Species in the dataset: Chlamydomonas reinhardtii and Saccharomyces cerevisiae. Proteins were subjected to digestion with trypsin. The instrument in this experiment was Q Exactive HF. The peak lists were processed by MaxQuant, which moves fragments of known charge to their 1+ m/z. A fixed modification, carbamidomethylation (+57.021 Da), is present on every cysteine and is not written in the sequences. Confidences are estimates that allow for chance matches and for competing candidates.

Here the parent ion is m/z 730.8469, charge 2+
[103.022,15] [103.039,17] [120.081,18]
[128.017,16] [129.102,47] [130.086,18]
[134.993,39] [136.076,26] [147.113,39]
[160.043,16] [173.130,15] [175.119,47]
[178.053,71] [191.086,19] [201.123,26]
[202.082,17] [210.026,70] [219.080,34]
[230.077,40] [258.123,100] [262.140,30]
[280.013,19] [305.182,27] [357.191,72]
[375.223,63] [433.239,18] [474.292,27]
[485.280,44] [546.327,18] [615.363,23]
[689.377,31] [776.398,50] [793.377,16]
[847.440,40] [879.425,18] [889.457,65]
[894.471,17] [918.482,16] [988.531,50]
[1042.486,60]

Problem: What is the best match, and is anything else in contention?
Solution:
#1 NDDQVDDILQSAK	99%

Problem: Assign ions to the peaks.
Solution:
129.102: y1-H2O+
130.086: y1-NH3+
147.113: y1+
201.123: y2-NH3+
202.082: a2+
230.077: b2+
305.182: y3+
433.239: y4+
546.327: y5+
889.457: y8+
988.531: y9+

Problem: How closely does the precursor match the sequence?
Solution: The computed m/z is 730.8468; the error is therefore +0.1 ppm.

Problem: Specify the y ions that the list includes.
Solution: y1, y3, y4, y5, y8 and y9.

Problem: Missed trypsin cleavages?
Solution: Zero missed sites.

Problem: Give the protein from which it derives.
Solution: 18S rRNA (guanine(1575)-N(7))-methyltransferase (BUD23, P25627, Saccharomyces cerevisiae), residues 162 to 174.